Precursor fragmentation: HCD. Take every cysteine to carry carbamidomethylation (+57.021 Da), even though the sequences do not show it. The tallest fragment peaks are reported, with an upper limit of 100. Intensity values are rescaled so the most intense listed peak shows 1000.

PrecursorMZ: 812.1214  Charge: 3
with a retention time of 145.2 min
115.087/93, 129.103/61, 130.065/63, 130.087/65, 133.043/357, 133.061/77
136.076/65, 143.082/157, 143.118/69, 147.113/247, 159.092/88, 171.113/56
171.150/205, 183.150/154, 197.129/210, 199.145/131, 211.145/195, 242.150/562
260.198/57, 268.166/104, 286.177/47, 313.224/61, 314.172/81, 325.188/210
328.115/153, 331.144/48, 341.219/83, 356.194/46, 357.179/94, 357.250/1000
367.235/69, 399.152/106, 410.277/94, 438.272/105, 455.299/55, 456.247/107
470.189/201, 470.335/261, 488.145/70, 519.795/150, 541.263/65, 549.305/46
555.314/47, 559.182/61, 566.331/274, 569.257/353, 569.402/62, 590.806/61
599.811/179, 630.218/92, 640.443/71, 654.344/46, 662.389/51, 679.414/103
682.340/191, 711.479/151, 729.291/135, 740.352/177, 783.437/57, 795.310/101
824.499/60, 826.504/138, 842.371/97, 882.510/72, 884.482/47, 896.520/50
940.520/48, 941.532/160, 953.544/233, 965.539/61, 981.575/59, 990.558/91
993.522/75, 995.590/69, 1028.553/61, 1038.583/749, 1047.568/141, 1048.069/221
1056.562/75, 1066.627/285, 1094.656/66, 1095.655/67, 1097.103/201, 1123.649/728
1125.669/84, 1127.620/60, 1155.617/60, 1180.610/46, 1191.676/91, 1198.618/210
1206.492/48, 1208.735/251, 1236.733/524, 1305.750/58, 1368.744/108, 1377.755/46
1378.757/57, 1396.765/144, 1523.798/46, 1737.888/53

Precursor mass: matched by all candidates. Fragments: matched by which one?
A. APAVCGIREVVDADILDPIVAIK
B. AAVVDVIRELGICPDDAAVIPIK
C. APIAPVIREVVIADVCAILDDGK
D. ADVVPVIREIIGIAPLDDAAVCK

B, namely AAVVDVIRELGICPDDAAVIPIK. b and y ions with a match: 3 for A, 27 for B, 1 for C and 1 for D.

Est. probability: 0.99
Annotated peaks: 147.113 y1 +K; 260.198 y2 +I; 357.250 y3 +P; 470.335 y4 +I; 569.402 y5 +V; 640.443 y6 +A; 711.479 y7 +A; 826.504 y8 +D; 941.532 y9 +D; 1038.583 y10 +P; 519.795 y10²⁺; 1198.618 y11 +C; 599.811 y11²⁺; 940.520 y17²⁺; 1047.568 y19²⁺ +DV; 1097.103 y20²⁺ +V; 143.082 b2 +AA; 242.150 b3 +V; 341.219 b4 +V; 456.247 b5 +D; 555.314 b6 +V; 824.499 b8 +IR; 953.544 b9 +E; 1066.627 b10 +L; 1123.649 b11 +G; 1236.733 b12 +I; 1396.765 b13 +C; 129.103 y1-H2O; 130.087 y1-NH3; 1180.610 y11-H2O; 590.806 y11-H2O²⁺; 1378.757 b13-H2O; 115.087 a2; 313.224 a4; 1095.655 a11; 1208.735 a12; 143.118 int(AV-CO); 171.113 int(AV); 171.150 int(VV-CO); 183.150 int(IP-CO); 199.145 int(VV); 211.145 int(IP); 314.172 int(VVD); 328.115 int(PDD); 331.144 int(GIC); 357.179 int(DAAV); 399.152 int(PDDA); 470.189 int(PDDAA); 488.145 int(CPDD); 569.257 int(PDDAAV); 133.043 Imm-C(cam); 1048.069 y19²⁺ isotope